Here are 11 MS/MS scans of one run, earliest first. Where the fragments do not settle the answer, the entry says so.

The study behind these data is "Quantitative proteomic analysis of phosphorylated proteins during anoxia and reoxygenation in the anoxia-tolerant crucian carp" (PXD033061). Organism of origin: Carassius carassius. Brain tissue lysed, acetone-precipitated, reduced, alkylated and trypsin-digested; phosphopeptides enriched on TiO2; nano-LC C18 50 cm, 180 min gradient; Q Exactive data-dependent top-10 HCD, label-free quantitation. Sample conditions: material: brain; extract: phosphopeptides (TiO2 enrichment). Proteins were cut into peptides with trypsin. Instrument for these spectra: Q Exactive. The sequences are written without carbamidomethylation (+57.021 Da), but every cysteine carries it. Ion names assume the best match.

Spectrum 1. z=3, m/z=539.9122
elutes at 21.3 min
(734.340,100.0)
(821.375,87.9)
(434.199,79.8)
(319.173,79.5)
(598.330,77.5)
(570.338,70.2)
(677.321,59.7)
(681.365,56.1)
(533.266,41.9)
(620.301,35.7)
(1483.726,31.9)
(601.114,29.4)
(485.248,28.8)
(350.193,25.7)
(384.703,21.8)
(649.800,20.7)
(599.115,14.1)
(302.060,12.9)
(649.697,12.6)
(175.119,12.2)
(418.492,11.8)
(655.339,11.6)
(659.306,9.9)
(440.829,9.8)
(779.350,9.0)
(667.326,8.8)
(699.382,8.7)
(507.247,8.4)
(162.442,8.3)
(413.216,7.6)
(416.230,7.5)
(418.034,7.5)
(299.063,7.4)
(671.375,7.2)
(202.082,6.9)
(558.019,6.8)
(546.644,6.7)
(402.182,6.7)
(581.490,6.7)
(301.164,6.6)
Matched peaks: y1 +R = 175.119 | y3 +GS = 319.173 | y4 +D = 434.199 | y5 +V = 533.266 | y6 +S = 620.301 | y7 +G = 677.321 | y8 +G = 734.340 | y9 +S = 821.375 | b4 = 416.230 | y3-H2O = 301.164 | y7-H2O = 659.306 | y9-H2O(2+) = 402.182 | b5-H3PO4 = 485.248 | b6-H3PO4 = 598.330 | b7-H3PO4 = 699.382 | b7-H2O = 779.350 | b7-H3PO4(2+) = 350.193 | p-H3PO4(3+) = 507.247 | int. SGG = 202.082
Best candidate: SRTAS[Phospho]LTSGGSVDGSR
P(correct): 75%
Also possible: S[Phospho]RTASLTSGGSVDGSR (prob. 15%); SRT[Phospho]ASLTSGGSVDGSR (prob. 5%)
Same sequence; the site is what is uncertain.

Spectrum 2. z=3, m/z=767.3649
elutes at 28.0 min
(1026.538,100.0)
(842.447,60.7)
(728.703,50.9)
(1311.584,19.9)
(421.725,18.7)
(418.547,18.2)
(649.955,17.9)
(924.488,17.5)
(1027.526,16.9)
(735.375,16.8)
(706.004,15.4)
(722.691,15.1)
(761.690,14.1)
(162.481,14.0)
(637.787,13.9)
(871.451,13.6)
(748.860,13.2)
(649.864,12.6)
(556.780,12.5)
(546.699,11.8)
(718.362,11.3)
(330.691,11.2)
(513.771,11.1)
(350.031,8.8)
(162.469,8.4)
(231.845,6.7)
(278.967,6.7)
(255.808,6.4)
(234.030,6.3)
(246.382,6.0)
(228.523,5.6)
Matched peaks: y7 = 842.447 | y7(2+) = 421.725 | y9 +PS = 1026.538 | y9(2+) = 513.771 | y16(2+) = 924.488 | b11(2+) = 637.787 | p-NH3(3+) = 761.690
Best candidate: S[Phospho]PTSPQKYPAHPSPQNSLQR
P(correct): 35%
Also possible: SPTS[Phospho]PQKYPAHPSPQNSLQR (prob. 20%)
Same sequence; the site is what is uncertain.

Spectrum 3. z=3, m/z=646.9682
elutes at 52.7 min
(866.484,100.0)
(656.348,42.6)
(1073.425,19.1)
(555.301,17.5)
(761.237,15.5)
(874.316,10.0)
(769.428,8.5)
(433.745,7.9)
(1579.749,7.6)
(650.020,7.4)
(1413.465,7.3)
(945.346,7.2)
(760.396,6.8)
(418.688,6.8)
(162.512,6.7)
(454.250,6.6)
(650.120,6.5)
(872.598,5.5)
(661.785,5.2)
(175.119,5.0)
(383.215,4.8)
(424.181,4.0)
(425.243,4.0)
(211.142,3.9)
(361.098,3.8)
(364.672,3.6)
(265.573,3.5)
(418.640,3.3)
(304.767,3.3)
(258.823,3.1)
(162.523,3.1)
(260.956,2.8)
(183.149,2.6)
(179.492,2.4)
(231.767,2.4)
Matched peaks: y1 +R = 175.119 | y3 +AH = 383.215 | y4 +A = 454.250 | y5 +T = 555.301 | y6 +T = 656.348 | y7 +L = 769.428 | y8 +P = 866.484 | y8(2+) = 433.745 | b6 = 761.237 | b7 +L = 874.316 | b8 +A = 945.346 | b9 +Q = 1073.425 | int. PL-CO = 183.149 | int. PL = 211.142
Best candidate: KS[Phospho]SMCSLAQPLTTAAHR
P(correct): 50%
Also possible: KSS[Phospho]MCSLAQPLTTAAHR (prob. 30%); KSSMCS[Phospho]LAQPLTTAAHR (prob. 20%)
Same sequence; the site is what is uncertain.
Source protein: MTSS1-like protein isoform X3 (mtss1lb, A0A6P6PRI0)

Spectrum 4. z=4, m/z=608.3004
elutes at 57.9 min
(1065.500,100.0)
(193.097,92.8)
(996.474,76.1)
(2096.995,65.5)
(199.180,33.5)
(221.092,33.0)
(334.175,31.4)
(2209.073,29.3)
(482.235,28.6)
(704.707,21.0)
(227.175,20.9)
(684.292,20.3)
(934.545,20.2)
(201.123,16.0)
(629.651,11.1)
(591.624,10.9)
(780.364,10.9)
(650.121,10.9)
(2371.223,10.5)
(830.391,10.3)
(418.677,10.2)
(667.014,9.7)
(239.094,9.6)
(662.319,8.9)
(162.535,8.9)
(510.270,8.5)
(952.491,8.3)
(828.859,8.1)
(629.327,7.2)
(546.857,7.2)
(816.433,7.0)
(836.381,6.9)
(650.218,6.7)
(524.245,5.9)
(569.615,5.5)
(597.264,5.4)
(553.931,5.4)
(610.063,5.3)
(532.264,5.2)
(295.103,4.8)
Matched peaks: y4 = 482.235 | y5 +D = 597.264 | y6 +S = 684.292 | y9 +PSK = 996.474 | y14(2+) = 828.859 | y18 = 2096.995 | b2 +GY = 221.092 | b3 +L = 334.175 | y10-H3PO4 = 1065.500 | y15-H3PO4(2+) = 830.391 | a2 = 193.097 | int. LL-CO = 199.180 | int. LL = 227.175
Best candidate: GYLLLLTHNNKS[Phospho]PSKSDYGSR
P(correct): 85%
Calculated mass: 2429.1740 Da; Precursor mass error: -0.6 ppm; Intensity explained: 66%; Source protein: Vacuolar protein sorting-associated protein 11 homolog (LOC113074651, A0A6P6N4K4)

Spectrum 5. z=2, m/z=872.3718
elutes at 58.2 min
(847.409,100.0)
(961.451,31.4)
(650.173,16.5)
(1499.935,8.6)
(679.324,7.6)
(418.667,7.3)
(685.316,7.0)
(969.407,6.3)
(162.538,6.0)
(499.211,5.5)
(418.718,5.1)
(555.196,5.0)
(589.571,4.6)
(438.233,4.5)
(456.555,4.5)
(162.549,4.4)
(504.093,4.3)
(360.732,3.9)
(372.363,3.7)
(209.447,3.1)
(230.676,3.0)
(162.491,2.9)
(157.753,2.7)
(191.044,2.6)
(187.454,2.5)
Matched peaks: y6 = 679.324 | y8 +PA = 847.409 | y9 +N = 961.451 | b7-H3PO4 = 685.316
Best candidate: S[Phospho]VSSDNLNPAGQSMTR
P(correct): 25%
Also possible: SVSS[Phospho]DNLNPAGQSMTR (prob. 20%); SVS[Phospho]SDNLNPAGQSMTR (prob. 15%)
Same sequence; the site is what is uncertain.

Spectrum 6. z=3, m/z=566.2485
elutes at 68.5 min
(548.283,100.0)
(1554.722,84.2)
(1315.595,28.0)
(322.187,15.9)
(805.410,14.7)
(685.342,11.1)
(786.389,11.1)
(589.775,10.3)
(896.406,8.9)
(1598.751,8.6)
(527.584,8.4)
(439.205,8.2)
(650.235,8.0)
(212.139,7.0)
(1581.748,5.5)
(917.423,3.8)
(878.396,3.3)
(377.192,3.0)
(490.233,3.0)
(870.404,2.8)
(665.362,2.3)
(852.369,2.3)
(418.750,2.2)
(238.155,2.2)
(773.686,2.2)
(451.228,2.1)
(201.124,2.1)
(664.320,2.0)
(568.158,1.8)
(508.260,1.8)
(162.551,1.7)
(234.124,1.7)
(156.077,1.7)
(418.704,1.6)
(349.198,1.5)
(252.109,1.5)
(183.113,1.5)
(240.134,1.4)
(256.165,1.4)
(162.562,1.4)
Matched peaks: y2 +FR = 322.187 | y3 +E = 451.228 | y4 +P = 548.283 | y5 +H = 685.342 | y6 +T = 786.389 | y7 +M = 917.423 | y9(2+) +NF = 589.775 | y10 +H = 1315.595 | y10(3+) = 439.205 | int. HN = 252.109
Best candidate: TS[Phospho]IHNFMTHPEFR
P(correct): 55%
Also possible: T[Phospho]SIHNFMTHPEFR (prob. 45%)
Same sequence; the site is what is uncertain.

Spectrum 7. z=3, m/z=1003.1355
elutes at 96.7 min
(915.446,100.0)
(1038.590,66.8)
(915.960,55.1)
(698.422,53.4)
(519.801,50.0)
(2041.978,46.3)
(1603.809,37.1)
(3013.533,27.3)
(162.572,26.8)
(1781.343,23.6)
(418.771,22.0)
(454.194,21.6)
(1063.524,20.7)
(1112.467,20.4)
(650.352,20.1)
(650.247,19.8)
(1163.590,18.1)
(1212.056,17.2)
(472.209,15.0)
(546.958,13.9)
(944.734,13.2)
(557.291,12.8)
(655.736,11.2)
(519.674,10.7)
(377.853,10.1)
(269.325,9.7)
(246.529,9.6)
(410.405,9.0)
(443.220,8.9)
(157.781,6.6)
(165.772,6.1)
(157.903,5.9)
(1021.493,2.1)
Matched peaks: y6 = 698.422 | y9 +PKD = 1038.590 | y9(2+) = 519.801 | y14 = 1603.809 | y16(2+) +PE = 915.446 | y18 +PD = 2041.978 | y18(2+) = 1021.493 | y21(2+) +SLT[Phospho] = 1212.056 | b4 = 472.209 | b4-H2O = 454.194
Best candidate: ELNDISLT[Phospho]PDPEPSHEDPKDPIAIER
P(correct): 50%
Also possible: ELNDIS[Phospho]LTPDPEPSHEDPKDPIAIER (prob. 35%)
Same sequence; the site is what is uncertain.
Source protein: Protein RUFY3 isoform X4 (rufy3, A0A6P6K7N9)

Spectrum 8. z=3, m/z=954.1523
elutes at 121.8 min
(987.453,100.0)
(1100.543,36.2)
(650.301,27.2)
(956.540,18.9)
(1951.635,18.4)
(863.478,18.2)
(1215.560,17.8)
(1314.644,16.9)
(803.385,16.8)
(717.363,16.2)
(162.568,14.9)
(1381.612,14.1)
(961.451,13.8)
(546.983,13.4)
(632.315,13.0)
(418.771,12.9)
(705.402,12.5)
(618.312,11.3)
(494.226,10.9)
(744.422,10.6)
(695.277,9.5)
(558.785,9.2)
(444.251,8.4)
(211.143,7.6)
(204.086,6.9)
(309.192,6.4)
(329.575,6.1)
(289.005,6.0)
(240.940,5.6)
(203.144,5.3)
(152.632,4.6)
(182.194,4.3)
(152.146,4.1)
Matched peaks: y8 = 987.453 | y8(2+) = 494.226 | y9 +L = 1100.543 | y10 +D = 1215.560 | y11 +V = 1314.644 | b2 +IP = 211.143 | b9(2+) = 558.785 | b10(2+) +F = 632.315 | b12(2+) +VA = 717.363
Best candidate: IPLIRS[Phospho]QNNFVAIVDLPEGEHQYK
P(correct): 90%
Calculated mass: 2859.4320 Da; Precursor mass error: +1.1 ppm; Intensity explained: 46%

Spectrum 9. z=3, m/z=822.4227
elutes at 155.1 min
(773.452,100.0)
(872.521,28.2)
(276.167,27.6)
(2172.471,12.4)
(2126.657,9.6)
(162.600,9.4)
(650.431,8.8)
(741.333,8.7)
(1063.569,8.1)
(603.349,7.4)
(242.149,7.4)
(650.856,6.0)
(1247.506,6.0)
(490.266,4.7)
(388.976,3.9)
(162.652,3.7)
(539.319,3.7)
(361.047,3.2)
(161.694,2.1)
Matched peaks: y2 +TR = 276.167 | y4 +VD = 490.266 | y5 +L = 603.349 | y7 +GL = 773.452 | y8 +V = 872.521 | b2 +LQ = 242.149 | y20-H3PO4(2+) = 1063.569
Best candidate: LQSALLKAES[Phospho]DEDLVGLLVDTR
P(correct): 50%
Also possible: LQS[Phospho]ALLKAESDEDLVGLLVDTR (prob. 40%)
Same sequence; the site is what is uncertain.
Source protein: LOW QUALITY PROTEIN: cation-independent mannose-6-phosphate receptor-like (LOC113120488, A0A6P6RKU7)

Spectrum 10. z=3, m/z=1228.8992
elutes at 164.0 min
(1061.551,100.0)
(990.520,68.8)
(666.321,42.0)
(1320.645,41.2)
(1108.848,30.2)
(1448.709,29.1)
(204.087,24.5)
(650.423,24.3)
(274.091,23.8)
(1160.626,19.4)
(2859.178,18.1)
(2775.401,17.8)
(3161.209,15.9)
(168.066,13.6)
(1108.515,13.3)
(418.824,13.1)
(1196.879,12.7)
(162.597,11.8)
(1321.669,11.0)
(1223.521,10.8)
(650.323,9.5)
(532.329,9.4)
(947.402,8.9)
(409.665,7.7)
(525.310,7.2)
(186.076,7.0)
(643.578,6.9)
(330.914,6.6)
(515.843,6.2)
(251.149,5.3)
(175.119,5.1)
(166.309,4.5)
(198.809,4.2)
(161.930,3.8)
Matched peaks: y1 +R = 175.119 | y4 +LML = 532.329 | y8 = 990.520 | y9 +A = 1061.551 | y10 +V = 1160.626 | y11 +C = 1320.645 | y12 +Q = 1448.709 | b2 +LH = 251.149 | b7 = 666.321
Best candidate: LHGTGAEPGTGTIS[Phospho]PSESSQYVQCVAGCLQLMLR
P(correct): 55%
Also possible: LHGTGAEPGTGTISPS[Phospho]ESSQYVQCVAGCLQLMLR (prob. 10%); LHGTGAEPGTGTISPSESS[Phospho]QYVQCVAGCLQLMLR (prob. 5%); LHGTGAEPGTGTISPSES[Phospho]SQYVQCVAGCLQLMLR (prob. 5%)
Same sequence; the site is what is uncertain.

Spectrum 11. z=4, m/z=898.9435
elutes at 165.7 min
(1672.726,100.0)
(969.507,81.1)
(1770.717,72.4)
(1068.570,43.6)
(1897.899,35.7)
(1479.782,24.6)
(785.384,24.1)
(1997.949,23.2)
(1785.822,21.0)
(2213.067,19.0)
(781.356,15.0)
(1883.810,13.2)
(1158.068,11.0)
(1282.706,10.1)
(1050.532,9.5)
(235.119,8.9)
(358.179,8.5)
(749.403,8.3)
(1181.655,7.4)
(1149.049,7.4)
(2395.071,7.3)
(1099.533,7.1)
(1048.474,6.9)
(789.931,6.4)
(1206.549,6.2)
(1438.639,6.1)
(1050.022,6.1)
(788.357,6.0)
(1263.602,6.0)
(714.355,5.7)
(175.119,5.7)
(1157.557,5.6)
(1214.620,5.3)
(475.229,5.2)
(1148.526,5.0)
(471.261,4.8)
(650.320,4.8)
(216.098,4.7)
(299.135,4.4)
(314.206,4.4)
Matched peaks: y1 +R = 175.119 | y6 = 781.356 | y14 = 1770.717 | y15 +I = 1883.810 | y17(2+) +VI = 1048.474 | y20(2+) +TNT = 1206.549 | b3 +M[Oxidation]PI = 358.179 | b4 +I = 471.261 | b6 +QD = 714.355 | b7 +A = 785.384 | b9 +LA = 969.507 | b10 +V = 1068.570 | b11 +L = 1181.655 | b12 +T = 1282.706 | y8-H3PO4(2+) = 475.229 | y12-H3PO4 = 1438.639 | y13-H3PO4(2+) = 788.357 | y14-H3PO4 = 1672.726 | y15-H3PO4 = 1785.822 | y18-H3PO4(2+) = 1050.022 | y19-H3PO4 = 2213.067 | y20-NH3 = 2395.071 | y20-H3PO4(2+) = 1157.557 | b14-H2O = 1479.782 | int. TN = 216.098 | int. PH = 235.119 | int. VLT = 314.206 | y18-H3PO4(2+) 13C = 1050.532 | y20-H3PO4(2+) 13C = 1158.068
Best candidate: M[Oxidation]PIIQDALAVLTNTVIIPHSTWDVS[Phospho]PHQEDR
P(correct): 95%
Calculated mass: 3591.7433 Da; Precursor mass error: +0.4 ppm; Intensity explained: 83%; Source protein: Catenin delta-2-like isoform X1 (LOC113066243, A0A6P6MBG2)